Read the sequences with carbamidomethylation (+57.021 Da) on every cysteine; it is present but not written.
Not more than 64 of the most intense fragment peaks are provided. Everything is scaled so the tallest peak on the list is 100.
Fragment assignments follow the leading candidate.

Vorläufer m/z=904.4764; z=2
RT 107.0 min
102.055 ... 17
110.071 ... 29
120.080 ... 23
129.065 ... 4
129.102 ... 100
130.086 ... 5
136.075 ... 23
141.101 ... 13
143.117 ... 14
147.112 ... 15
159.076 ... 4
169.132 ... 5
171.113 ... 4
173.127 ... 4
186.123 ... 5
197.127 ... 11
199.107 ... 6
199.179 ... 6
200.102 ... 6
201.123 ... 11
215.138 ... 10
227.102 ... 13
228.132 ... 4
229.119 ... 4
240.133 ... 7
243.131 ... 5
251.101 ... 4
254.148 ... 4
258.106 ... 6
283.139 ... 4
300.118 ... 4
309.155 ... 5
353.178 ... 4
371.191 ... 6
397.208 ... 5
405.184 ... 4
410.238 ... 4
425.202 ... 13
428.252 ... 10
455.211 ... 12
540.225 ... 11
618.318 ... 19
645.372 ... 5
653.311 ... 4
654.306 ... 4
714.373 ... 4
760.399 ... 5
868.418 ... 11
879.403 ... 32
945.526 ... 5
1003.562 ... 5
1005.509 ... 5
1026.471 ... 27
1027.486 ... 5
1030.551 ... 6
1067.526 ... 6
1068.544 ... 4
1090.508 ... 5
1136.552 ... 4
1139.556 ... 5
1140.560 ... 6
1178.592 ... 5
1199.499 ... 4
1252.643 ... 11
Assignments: 147.11 [y1 +K], 425.20 [y3 +YD], 540.23 [y4 +D], 653.31 [y5 +I], 879.40 [y7 +PE], 1026.47 [y8 +F], 1139.56 [y9 +I], 1252.64 [y10 +L], 171.11 [b2 +GI], 428.25 [b4 +KE], 129.10 [y1-H2O], 130.09 [y1-NH3], 618.32 [y10-NH3++], 410.24 [b4-H2O], 143.12 [a2], 353.18 [internal EQL-H2O], 371.19 [internal EQL], 455.21 [internal PEID], 102.06 [imm. E], 120.08 [imm. F], 136.08 [imm. Y], 1140.56 [y9 isotope]
Candidates, best first:
#1 GIKEQLIFPEIDYDK | confident
Elemental formula: C84H130N18O26; Monoisotopic mass: 1806.9404 Da; Matched intensity: 58%; Bonds covered: 10 of 14; Protein: Large ribosomal subunit protein uL5 (rplE, P12877); Protein positions: 131-145; Neutral mass: 1806.938 Da

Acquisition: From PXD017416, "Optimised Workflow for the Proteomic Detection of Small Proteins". The specimen is from Bacillus subtilis subsp. subtilis str. 168. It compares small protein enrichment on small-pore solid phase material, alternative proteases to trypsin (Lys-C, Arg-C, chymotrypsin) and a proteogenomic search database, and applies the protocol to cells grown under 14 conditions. Experimental condition: strain: 168 trp+; material: cells (intracellular proteins); extract: Lys-C digest; method: Q Exactive, HCD. Enzymatic digestion was performed using trypsin. Which fragmentation method? HCD.